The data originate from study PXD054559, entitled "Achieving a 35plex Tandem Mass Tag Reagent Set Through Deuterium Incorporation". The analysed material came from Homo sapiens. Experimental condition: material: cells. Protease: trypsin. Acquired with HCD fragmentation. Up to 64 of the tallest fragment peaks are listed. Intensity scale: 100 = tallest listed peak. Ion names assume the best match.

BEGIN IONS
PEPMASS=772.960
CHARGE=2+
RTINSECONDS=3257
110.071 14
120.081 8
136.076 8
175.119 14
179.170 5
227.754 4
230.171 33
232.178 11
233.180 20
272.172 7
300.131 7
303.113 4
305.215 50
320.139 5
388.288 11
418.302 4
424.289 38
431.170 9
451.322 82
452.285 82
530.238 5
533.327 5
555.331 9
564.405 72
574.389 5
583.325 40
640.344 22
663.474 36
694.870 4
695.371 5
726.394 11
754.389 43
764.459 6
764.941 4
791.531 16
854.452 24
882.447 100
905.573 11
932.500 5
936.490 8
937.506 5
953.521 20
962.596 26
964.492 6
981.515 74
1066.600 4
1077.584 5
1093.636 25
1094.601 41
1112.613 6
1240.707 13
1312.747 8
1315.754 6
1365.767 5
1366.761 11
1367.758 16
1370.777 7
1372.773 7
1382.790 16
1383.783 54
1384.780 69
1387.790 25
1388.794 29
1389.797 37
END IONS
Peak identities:
y1	451.322
y2	564.405
y3	663.474
y4	791.531
y5	905.573
y6	962.596
y7	1093.636
b1	452.285
b2	583.325
b3	640.344
b4	754.389
b5	882.447
b6	981.515
b7	1094.601
b6-NH3	964.492
a1	424.289
a2	555.331
a4	726.394
a5	854.452
a6	953.521
a7	1066.600
int GNQ	300.131
int MGN	303.113
int MGNQ	431.170
imm. F	120.081
whole tag	305.215
Suggested sequence: [+304.2071]-FMGNQVLK[+304.2071] (99%)
Modified residues: a TMTpro tag on the N-terminus and a TMTpro tag on K8
Chemical formula: C58[13C]14H119N13[15N]4O17S
Backbone bonds with an ion: 7 of 7
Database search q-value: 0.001
Protein's organism: Homo sapiens
Specificity: one end was not made by the enzyme
Stretches of unproven order: none